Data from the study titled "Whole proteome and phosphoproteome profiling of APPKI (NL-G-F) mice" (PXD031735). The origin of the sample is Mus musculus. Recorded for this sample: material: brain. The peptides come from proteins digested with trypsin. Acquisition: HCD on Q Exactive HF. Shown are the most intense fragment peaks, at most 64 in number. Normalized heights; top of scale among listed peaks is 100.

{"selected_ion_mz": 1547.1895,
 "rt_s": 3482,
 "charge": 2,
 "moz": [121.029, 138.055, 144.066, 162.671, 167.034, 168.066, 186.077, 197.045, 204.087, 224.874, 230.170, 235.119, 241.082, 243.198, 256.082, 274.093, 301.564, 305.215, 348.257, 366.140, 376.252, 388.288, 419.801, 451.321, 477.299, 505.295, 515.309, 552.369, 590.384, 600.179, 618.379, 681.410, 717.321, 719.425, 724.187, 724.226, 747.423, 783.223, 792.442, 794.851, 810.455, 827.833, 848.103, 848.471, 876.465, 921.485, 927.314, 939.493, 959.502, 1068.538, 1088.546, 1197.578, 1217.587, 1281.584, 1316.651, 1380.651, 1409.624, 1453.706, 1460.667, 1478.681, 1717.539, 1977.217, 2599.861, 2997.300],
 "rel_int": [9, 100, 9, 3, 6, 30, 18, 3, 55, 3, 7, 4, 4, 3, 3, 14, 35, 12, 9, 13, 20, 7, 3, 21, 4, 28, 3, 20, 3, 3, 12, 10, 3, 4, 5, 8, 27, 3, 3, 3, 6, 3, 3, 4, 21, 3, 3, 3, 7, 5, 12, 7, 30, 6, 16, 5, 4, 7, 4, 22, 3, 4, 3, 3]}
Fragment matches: 451.321 y1 +K[TMTpro], 552.369 y2 +T, 681.410 y3 +E, 810.455 y4 +E, 939.493 y5 +E, 1068.538 y6 +E, 1197.578 y7 +E, 376.252 b1 +[TMTpro]-A, 505.295 b2 +E, 618.379 b3 +L, 747.423 b4 +E, 876.465 b5 +E, 1281.584 b8 +M[Oxidation]EE, 1380.651 b9 +V, 792.442 y4-H2O, 921.485 y5-H2O, 1478.681 y10-H3PO4, 959.502 b6-CH4SO, 1088.546 b7-CH4SO, 1217.587 b8-CH4SO, 1316.651 b9-CH4SO, 1453.706 b10-CH4SO, 348.257 a1, 477.299 a2, 590.384 a3, 719.425 a4, 848.471 a5, 305.215 cleaved tag
Peptide call: [TMTpro]-AELEEM[Oxidation]EEVHPS[Phospho]DEEEEETK[TMTpro] [very strong]
Chemical formula: C113[13C]14H200N25[15N]4O55PS; Mass error: +2.9 ppm; Explained intensity: 46%; Cleavages seen: 14 of 19; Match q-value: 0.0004; Protein match: Microtubule-associated protein 1A (Map1a, Q9QYR6); Protein positions: 656-675; Protein's organism: Mus musculus; Observed mass: 3092.364 Da; Residues the ladder does not order: M6-E8, H10-D13